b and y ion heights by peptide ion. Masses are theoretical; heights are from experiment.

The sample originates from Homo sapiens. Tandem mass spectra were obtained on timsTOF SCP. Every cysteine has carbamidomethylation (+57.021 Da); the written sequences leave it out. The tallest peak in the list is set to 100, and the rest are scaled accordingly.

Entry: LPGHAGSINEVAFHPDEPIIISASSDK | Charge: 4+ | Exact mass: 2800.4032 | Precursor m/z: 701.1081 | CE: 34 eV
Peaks
310.66 : 88 <b7^2> | 349.17 : 8 <y3> | 410.72 : 64 <y8^2> | 424.22 : 60 <b9^2> | 436.20 : 75 <y4>
488.75 : 78 <b10^2> | 507.24 : 23 <y5> | 533.28 : 57 <b6> | 594.27 : 100 <y6> | 620.32 : 55 <b7>
707.36 : 59 <y7> | 733.40 : 77 <b8> | 820.44 : 69 <y8> | 886.42 : 56 <b17^2> | 991.49 : 67 <b19^2>
1048.03 : 71 <b20^2>
//

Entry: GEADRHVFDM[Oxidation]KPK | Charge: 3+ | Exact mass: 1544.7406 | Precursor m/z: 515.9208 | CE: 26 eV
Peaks
244.17 : 44 <y2> | 333.65 : 100 <b6^2> | 373.14 : 37 <b4> | 383.19 : 44 <b7^2> | 440.73 : 66 <y7^2>
456.72 : 81 <b8^2> | 514.23 : 72 <b9^2> | 519.30 : 55 <y4> | 529.24 : 52 <b5> | 634.32 : 39 <y5>
644.83 : 39 <y10^2> | 666.30 : 39 <b6> | 680.35 : 35 <y11^2> | 765.36 : 49 <b7> | 781.39 : 35 <y6>
880.46 : 38 <y7>
//

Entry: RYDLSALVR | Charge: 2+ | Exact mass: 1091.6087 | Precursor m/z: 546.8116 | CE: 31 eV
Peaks
320.17 : 92 <b2> | 387.27 : 40 <y3> | 435.20 : 89 <b3> | 458.31 : 61 <y4> | 545.34 : 68 <y5>
548.28 : 51 <b4> | 635.31 : 46 <b5> | 658.42 : 14 <y6> | 706.35 : 43 <b6> | 773.45 : 68 <y7>
819.44 : 56 <b7> | 918.50 : 100 <b8> | 936.51 : 50 <y8>
//

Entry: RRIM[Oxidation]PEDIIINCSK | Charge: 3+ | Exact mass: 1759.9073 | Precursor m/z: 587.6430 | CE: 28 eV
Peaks
400.22 : 87 <b6^2> | 457.73 : 72 <b7^2> | 508.22 : 44 <y4> | 514.27 : 59 <b8^2> | 570.81 : 100 <b9^2>
621.30 : 29 <y5> | 684.38 : 81 <b11^2> | 734.39 : 29 <y6> | 764.39 : 38 <b12^2> | 807.91 : 81 <b13^2>
847.47 : 6 <y7>
//

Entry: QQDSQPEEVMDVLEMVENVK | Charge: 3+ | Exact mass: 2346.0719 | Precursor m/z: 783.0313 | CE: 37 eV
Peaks
257.12 : 80 <b2> | 360.22 : 48 <y3> | 372.15 : 15 <b3> | 459.18 : 29 <b4> | 489.27 : 48 <y4>
530.79 : 75 <y9^2> | 587.24 : 55 <b5> | 588.30 : 27 <y10^2> | 588.34 : 22 <y5> | 653.82 : 43 <y11^2>
703.36 : 38 <y12^2> | 719.38 : 62 <y6> | 813.34 : 40 <b7> | 848.42 : 59 <y7> | 942.38 : 49 <b8>
961.50 : 100 <y8> | 1041.45 : 38 <b9> | 1060.57 : 31 <y9> | 1175.60 : 19 <y10> | 1287.52 : 25 <b11>
//

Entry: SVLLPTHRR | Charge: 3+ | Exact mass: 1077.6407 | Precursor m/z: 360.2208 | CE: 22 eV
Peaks
331.22 : 25 <y2> | 333.69 : 77 <y5^2> | 390.24 : 100 <y6^2> | 446.78 : 73 <y7^2> | 496.31 : 57 <y8^2>
569.33 : 24 <y4> | 666.38 : 42 <y5>
//